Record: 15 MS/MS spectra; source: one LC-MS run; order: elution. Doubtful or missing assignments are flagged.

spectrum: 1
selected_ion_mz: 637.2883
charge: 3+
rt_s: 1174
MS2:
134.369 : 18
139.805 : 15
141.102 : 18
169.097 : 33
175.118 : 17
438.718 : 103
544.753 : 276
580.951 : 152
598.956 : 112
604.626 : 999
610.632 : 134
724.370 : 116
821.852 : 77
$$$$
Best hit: APVSGSRS(ph)PDREASGSGGR
ID confidence: more likely than not, 75%
Close rivals: APVSGS(ph)RSPDREASGSGGR - less likely, 5%; APVS(ph)GSRSPDREASGSGGR - less likely, 5%
Fragment ions, taking the likeliest candidate:
precursor-H3PO4^3 604.626
y11^2 544.753
b8-H3PO4 724.370
y9^2 438.718
y16^2 821.852
b2 169.097
a2 141.102
y1 175.118

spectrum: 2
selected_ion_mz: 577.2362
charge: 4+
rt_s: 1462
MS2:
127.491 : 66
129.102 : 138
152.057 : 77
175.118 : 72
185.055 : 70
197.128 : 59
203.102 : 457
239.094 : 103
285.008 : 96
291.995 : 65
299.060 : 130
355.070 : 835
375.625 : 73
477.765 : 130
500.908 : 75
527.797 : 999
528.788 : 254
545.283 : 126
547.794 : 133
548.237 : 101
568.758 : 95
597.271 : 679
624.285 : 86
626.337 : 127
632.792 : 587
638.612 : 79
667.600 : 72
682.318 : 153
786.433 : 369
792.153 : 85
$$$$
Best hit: DS(ph)STM(ox)SHTVAGGGSGDHSHQVR
ID confidence: about even, 50%
Close rivals: DSSTM(ox)S(ph)HTVAGGGSGDHSHQVR - less likely, 15%; DSS(ph)TM(ox)SHTVAGGGSGDHSHQVR - less likely, 15%; DSST(ph)M(ox)SHTVAGGGSGDHSHQVR - less likely, 10%
Fragment ions, taking the likeliest candidate:
y12^2 597.271
y13^2 632.792
y14^2 682.318
y5 626.337
y11^2 568.758
y13-NH3^2 624.285
y1 175.118
b2-H3PO4 185.055

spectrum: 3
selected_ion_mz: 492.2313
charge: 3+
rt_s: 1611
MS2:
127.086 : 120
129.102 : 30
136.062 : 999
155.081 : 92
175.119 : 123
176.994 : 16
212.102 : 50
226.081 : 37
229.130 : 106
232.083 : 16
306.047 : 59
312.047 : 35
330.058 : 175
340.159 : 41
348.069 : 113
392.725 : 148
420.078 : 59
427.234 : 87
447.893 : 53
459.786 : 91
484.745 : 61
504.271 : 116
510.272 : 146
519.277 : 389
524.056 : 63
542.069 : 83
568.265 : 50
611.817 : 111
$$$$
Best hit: GPGQPSS(ph)PQRLDR
ID confidence: highly likely, 95%
Fragment ions:
y9-H3PO4^2 519.277
y6^2 392.725
y1 175.119
a2 127.086
y11-H3PO4^2 611.817
b2 155.081
y7-H3PO4^2 427.234
y9^2 568.265
b3 212.102
b4 340.159

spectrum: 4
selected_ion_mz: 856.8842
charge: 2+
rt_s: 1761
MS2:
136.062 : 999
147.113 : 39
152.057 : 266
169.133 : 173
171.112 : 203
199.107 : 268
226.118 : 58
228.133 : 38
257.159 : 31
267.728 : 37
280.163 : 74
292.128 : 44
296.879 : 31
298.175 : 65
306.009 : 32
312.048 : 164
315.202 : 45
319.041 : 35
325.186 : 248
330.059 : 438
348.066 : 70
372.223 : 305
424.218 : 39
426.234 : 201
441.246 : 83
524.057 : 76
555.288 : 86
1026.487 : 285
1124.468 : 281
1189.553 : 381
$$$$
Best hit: TPVQYSQQQNS(ph)PQK
ID confidence: almost certain, 98%
Fragment ions:
y10-H3PO4 1189.553
y3 372.223
y9-H3PO4 1026.487
y9 1124.468
b2 199.107
int(PVQ) 325.186
a2 171.112
b4 426.234
y5-H3PO4 555.288
y4-H3PO4 441.246
b3-H2O 280.163
b3 298.175
int(PQ) 226.118
int(QY) 292.128
y1 147.113
int(VQ) 228.133
y2-H2O 257.159

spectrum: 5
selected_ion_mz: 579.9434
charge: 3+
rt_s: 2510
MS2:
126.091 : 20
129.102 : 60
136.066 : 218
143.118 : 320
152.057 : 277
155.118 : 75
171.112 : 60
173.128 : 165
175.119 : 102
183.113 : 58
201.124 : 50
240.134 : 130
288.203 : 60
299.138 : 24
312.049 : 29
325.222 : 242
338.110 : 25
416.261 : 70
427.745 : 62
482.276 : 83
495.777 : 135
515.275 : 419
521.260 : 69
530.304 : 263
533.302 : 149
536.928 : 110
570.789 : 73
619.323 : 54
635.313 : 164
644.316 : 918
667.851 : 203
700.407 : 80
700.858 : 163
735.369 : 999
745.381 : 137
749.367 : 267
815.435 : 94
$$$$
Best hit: GIS(ph)LEEGARPDVSATR
ID confidence: highly likely, 90%
Fragment ions:
y14-H3PO4^2 735.369
y12^2 644.316
y10^2 515.275
a2 143.118
y12-H2O^2 635.313
y13^2 700.858
y5 533.302
y7 745.381
b3-H3PO4 240.134
y1 175.119
y11-H2O^2 570.789
b2 171.112
b3 338.110

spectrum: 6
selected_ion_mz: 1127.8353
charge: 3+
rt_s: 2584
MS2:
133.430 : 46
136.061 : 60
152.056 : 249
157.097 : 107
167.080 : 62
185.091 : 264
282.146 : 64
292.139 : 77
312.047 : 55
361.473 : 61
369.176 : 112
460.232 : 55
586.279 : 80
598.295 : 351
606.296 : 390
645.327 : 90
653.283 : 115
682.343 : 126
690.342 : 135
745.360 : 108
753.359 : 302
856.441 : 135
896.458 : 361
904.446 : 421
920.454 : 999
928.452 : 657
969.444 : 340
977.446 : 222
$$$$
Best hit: (ac)-AAPSPSGGGGSGGGSGSGTPGPVGS(ph)PAPGHPAVSSM(ox)QGK
ID confidence: about even, 60%
Fragment ions:
y9 920.454
y20-H3PO4^2 928.452
y12^2 606.296
y16-H3PO4^2 753.359
b2 185.091
y20^2 977.446
y14^2 690.342
y6 653.283
b4 369.176
a2 157.097
int(PGH) 292.139
b3 282.146
b2-H2O 167.080
int(PAPGH) 460.232

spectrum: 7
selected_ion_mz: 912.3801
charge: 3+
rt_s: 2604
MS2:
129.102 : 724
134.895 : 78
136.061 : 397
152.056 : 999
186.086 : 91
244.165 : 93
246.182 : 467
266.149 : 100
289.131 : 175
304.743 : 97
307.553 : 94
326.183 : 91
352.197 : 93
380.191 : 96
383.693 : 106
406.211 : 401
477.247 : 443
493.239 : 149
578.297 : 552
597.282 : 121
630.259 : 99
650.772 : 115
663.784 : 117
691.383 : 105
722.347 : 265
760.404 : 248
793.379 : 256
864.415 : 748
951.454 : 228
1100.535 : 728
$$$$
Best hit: KGGSYTQAASSDSAQGS(ph)DVS(ph)LTAC(cam)KV
ID confidence: about even, 45%
Close rivals: KGGSYTQAASSDS(ph)AQGSDVS(ph)LTAC(cam)KV - less likely, 20%; KGGSYTQAASS(ph)DSAQGSDVS(ph)LTAC(cam)KV - less likely, 15%
Fragment ions, taking the likeliest candidate:
b9 864.415
y5 578.297
y2 246.182
y4 477.247
y3 406.211
b7 722.347
b8 793.379
y7-H3PO4 760.404
b10 951.454
b6-NH3^2 289.131
b5 493.239
y12-H3PO4^2 663.784
y6 691.383
int(QG) 186.086

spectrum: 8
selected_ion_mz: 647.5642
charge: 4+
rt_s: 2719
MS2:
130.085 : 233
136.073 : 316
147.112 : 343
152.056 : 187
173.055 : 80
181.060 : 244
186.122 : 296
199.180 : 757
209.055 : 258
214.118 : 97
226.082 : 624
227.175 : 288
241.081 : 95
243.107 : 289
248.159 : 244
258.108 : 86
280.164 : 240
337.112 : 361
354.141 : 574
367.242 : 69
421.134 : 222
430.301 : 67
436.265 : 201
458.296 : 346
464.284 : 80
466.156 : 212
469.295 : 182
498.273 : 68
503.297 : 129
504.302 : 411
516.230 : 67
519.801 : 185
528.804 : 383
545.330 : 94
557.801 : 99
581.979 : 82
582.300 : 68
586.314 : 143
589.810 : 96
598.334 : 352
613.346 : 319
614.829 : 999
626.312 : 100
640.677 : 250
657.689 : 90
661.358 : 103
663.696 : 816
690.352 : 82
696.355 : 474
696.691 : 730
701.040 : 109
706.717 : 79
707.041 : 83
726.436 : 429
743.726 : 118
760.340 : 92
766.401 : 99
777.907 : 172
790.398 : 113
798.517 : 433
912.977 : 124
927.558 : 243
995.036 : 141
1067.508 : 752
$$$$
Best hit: ENQEPLRS(ph)PEVGDEEALRPLTK
ID confidence: highly likely, 90%
Fragment ions:
y11^2 614.829
y18^3 M+1 696.691
b2-H2O 226.082
b3-H2O 354.141
y18^3 696.355
y7 798.517
y9^2 528.804
y4 458.296
y1 147.112
y2 248.159
y8 927.558
y1-NH3 130.085
y9-H2O^2 519.801
y10^2 586.314
y18-H3PO4^2 995.036
y16^3 626.312
int(PLRS(ph)PE) 760.340
y8^2 464.284
int(PLR) 367.242

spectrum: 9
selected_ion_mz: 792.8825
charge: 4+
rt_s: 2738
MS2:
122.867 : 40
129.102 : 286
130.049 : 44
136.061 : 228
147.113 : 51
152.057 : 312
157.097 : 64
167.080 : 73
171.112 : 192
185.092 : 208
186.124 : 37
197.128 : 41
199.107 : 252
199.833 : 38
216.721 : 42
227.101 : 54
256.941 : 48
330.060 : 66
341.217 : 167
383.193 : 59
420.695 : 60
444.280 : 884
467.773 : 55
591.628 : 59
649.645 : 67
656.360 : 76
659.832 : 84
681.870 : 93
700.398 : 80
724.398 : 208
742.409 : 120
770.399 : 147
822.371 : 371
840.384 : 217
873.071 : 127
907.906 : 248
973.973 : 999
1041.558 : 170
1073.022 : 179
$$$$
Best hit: KGS(ph)LSSVTPSPTPENEDLHAATVNPDPSLK
ID confidence: less likely, 30%
Close rivals: KGSLSS(ph)VTPSPTPENEDLHAATVNPDPSLK - less likely, 25%; KGSLS(ph)SVTPSPTPENEDLHAATVNPDPSLK - less likely, 25%; KGSLSSVT(ph)PSPTPENEDLHAATVNPDPSLK - less likely, 10%
Fragment ions, taking the likeliest candidate:
y18^2 973.973
y4 444.280
b8-H2O 822.371
y1-H2O 129.102
int(TP) 199.107
b8 840.384
int(PS) 185.092
int(TP-CO) 171.112
y20^2 1073.022
y10 1041.558
y7 770.399
b8-H3PO4 742.409
y13^2 681.870
y6 656.360
int(PS-H2O) 167.080
y18^3 649.645
int(PS-CO) 157.097
b8^2 420.695
int(TPSP) 383.193
int(PE) 227.101
y1 147.113
b2 186.124

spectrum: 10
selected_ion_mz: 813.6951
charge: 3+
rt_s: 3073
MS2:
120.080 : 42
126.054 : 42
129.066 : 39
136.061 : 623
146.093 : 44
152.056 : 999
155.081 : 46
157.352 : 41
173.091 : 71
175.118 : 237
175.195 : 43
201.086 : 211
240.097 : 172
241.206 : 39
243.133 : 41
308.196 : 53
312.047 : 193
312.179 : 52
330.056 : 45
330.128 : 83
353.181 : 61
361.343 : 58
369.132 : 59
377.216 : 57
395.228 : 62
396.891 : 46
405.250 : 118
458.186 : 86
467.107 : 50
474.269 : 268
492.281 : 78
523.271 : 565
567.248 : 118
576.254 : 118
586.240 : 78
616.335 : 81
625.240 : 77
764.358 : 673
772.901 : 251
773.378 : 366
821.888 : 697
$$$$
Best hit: AEEQQLPPPLSPPS(ph)PST(ph)PNHR
ID confidence: about even, 60%
Close rivals: AEEQQLPPPLSPPS(ph)PS(ph)TPNHR - less likely, 20%; AEEQQLPPPLSPPSPS(ph)T(ph)PNHR - less likely, 15%
Fragment ions, taking the likeliest candidate:
y15-H3PO4^2 821.888
y4 523.271
y1 175.118
b2 201.086
y10-H3PO4^2 576.254
int(LPPP) 405.250
b4 458.186
b3 330.128
int(PPPLS) 492.281
b5 586.240
y10^2 625.240
a2 173.091
int(PPLS) 395.228
int(LPP) 308.196
y2 312.179

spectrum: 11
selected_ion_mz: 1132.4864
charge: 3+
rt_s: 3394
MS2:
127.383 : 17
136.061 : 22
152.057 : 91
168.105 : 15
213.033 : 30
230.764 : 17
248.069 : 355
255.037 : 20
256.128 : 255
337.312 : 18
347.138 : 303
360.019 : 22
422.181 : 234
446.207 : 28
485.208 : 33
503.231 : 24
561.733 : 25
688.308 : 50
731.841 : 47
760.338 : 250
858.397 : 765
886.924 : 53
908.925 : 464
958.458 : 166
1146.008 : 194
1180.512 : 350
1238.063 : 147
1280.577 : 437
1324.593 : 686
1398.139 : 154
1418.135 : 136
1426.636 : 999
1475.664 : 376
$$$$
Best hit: SC(cam)VVGFSSLS(ph)SC(cam)EVTPVGSPRPGTSGWDSC(cam)R
ID confidence: less likely, 30%
Close rivals: SC(cam)VVGFSS(ph)LSSC(cam)EVTPVGSPRPGTSGWDSC(cam)R - less likely, 30%; SC(cam)VVGFSSLSS(ph)C(cam)EVTPVGSPRPGTSGWDSC(cam)R - less likely, 20%; SC(cam)VVGFS(ph)SLSSC(cam)EVTPVGSPRPGTSGWDSC(cam)R - less likely, 10%
Fragment ions, taking the likeliest candidate:
y27-H3PO4^2 1426.636
y16^2 858.397
y25-H3PO4^2 1324.593
y17^2 908.925
b2 248.069
b3 347.138
int(PGT) 256.128
y14^2 760.338
y3 422.181
y18^2 958.458
y26-H3PO4^2 1398.139
y12^2 688.308
b4 446.207
y10^2 561.733
b5 503.231
int(S(ph)S) 255.037

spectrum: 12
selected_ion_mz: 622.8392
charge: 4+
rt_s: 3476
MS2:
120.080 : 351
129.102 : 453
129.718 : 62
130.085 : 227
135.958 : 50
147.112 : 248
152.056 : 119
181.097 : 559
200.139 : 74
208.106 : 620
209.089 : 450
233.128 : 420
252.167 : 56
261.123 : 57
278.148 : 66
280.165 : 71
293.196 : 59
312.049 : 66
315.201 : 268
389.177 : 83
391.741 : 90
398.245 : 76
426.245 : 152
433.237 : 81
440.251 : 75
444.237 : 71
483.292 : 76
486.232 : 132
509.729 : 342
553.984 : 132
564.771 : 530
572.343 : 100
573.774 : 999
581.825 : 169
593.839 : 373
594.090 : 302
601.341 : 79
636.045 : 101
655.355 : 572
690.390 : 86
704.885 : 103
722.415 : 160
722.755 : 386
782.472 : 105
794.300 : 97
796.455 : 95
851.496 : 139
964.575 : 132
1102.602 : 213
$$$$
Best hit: QPPYQLRPSLFVLS(ph)PIKEPAK
ID confidence: more likely than not, 75%
Close rivals: QPPYQLRPS(ph)LFVLSPIKEPAK - less likely, 15%
Fragment ions, taking the likeliest candidate:
b2-H2O 208.106
b11-H2O^2 655.355
y1-H2O 129.102
b2-NH3 209.089
immonium F 120.080
y3 315.201
y1 147.112
y1-NH3 130.085
b10-H2O^2 581.825
y8-H3PO4^2 426.245
y8-H3PO4 851.496
y9-H3PO4 964.575
b4 486.232
y7 782.472
b12-H2O^2 704.885
y5 572.343
y7^2 391.741
int(PYQ) 389.177
b7-H2O^2 433.237
y2-H2O 200.139
y4 444.237

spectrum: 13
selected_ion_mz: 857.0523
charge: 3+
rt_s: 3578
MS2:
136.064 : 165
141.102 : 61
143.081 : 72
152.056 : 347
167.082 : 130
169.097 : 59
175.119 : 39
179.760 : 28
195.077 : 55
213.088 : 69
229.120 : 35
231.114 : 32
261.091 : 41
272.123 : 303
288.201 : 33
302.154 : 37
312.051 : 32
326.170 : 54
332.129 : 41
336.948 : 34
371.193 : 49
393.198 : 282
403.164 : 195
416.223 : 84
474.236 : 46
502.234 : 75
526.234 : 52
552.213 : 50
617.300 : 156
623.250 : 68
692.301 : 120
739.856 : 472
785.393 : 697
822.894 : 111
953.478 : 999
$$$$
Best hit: AAEMVPDLPS(ph)PPMEAPAPASNPSGR
ID confidence: highly likely, 90%
Fragment ions:
y10 953.478
y8 785.393
y15^2 739.856
b3 272.123
y8^2 393.198
b4 403.164
y6 617.300
y17-H3PO4^2 822.894
y4 416.223
b5 502.234
b2 143.081
int(PD) 213.088
int(AP-CO) 141.102
int(AP) 169.097
int(PDL) 326.170
int(PPMEA) 526.234
a5 474.236
int(EM) 261.091
int(AEM) 332.129
y1 175.119
int(DL) 229.120
int(MV) 231.114

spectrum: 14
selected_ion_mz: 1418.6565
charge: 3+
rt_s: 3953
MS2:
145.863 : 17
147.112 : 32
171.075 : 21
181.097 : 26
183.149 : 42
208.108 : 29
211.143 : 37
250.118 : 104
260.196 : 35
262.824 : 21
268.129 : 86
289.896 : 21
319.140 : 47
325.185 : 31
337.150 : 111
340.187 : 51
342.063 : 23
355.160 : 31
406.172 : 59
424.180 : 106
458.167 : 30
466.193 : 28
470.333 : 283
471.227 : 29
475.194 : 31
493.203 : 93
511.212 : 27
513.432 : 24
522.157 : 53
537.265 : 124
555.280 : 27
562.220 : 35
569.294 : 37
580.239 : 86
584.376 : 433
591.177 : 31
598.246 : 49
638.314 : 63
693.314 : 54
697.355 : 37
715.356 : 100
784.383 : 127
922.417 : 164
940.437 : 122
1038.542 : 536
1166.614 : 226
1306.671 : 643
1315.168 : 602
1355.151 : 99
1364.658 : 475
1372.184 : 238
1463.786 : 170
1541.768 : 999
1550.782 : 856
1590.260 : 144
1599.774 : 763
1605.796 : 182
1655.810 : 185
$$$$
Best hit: SSS(ph)PTSSLTQPIEMPTLSSS(ph)PTEERPTVGPGQQDNPLLK
ID confidence: less likely, 30%
Close rivals: SSS(ph)PTSSLTQPIEMPTLS(ph)SSPTEERPTVGPGQQDNPLLK - less likely, 10%; SS(ph)SPTSSLTQPIEMPTLSSS(ph)PTEERPTVGPGQQDNPLLK - less likely, 10%; SSS(ph)PTSSLTQPIEMPTLSS(ph)SPTEERPTVGPGQQDNPLLK - less likely, 5%
Fragment ions, taking the likeliest candidate:
y29-H3PO4^2 1550.782
y29^2 1599.774
y19^2 1038.542
y25^2 1364.658
y5 584.376
y4 470.333
y11 1166.614
y14 1463.786
b5-H2O 522.157
int(PIE) 340.187
int(PI-CO) 183.149
int(PI) 211.143
y2 260.196
y1 147.112
int(NPL) 325.185
int(PIEM) 471.227

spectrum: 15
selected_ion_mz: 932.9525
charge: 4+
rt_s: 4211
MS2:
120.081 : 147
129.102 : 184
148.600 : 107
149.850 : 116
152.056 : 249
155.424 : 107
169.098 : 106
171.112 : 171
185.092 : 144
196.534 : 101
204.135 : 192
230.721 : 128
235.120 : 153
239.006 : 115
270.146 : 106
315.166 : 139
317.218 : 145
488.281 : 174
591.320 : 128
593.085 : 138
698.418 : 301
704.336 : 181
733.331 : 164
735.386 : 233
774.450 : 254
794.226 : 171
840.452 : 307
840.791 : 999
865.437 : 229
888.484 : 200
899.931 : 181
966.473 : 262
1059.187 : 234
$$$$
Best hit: no reliable match

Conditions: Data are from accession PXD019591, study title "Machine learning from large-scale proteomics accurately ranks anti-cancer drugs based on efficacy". The sample analysed here came from Homo sapiens. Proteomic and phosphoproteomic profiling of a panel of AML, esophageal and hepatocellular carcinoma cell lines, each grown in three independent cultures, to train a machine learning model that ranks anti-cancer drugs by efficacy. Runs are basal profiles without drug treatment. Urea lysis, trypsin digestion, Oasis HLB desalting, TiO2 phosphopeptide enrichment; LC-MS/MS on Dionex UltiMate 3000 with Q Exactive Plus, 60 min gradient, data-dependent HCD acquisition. Experimental condition: material: cancer cell line. The proteins were cleaved with trypsin. Instrument = Q Exactive Plus.